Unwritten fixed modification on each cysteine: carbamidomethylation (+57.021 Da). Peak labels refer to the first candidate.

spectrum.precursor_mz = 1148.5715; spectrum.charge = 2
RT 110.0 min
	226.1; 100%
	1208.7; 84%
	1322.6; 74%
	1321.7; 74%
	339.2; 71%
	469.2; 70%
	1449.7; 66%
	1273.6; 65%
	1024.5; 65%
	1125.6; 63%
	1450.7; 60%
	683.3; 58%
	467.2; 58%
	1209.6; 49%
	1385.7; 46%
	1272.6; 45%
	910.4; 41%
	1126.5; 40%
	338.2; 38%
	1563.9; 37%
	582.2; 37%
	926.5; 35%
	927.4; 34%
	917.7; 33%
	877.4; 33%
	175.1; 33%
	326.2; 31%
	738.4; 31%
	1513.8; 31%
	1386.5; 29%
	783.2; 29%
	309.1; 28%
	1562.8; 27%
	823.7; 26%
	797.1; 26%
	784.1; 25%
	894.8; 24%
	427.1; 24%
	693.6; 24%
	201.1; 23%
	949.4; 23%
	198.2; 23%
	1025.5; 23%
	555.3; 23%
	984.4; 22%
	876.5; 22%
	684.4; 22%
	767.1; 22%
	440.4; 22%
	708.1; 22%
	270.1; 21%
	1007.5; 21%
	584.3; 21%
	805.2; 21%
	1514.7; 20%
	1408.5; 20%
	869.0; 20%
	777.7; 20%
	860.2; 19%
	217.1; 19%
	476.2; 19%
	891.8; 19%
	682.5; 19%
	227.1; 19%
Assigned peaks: 175.1: y1 +R; 338.2: y2 +Y; 469.2: y3 +M; 582.2: y4 +L; 683.3: y5 +T; 910.4: y7 +NL; 1125.6: y9 +TN; 1272.6: y10 +M[+15.9949]; 1385.7: y11 +I; 693.6: y11 2+; 1513.8: y12 +Q; 926.5: y15 2+ +PQL; 869.0: y14-H2O 2+; 427.1: b4-H2O; 201.1: a2; 1007.5: b9-NH3 or y8-NH3; 1024.5: y8 or b9; 684.4: y5 isotope; 1126.5: y9 isotope; 1386.5: y11 isotope; 1514.7: y12 isotope
Sequences that fit: {"EVDTPQLQIM[+15.9949]TNNLTLMYR": "90%", "DVETPQLQIM[+15.9949]TNNLTLMYR": "10%"}
More than one sequence is compatible with the scan.
Modified residues: oxidation on M10; Precursor mass error: +2.0 ppm; Intensity explained: 34%; Backbone bonds with an ion: 11 of 18; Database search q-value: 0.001; Neutral mass: 2295.128 Da; Order taken from the database: E1-T4, P5-L7, T11-N12, N13-L14

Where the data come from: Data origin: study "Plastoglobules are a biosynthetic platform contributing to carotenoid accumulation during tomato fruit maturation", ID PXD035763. The sample under study is from Solanum lycopersicum. Recorded for this sample: strain: Micro-Tom; material: fruit plastoglobules. The digestion used trypsin. Instrument = Orbitrap Exploris 480. Fragments were measured at unit resolution, so match them within 0.5 m/z.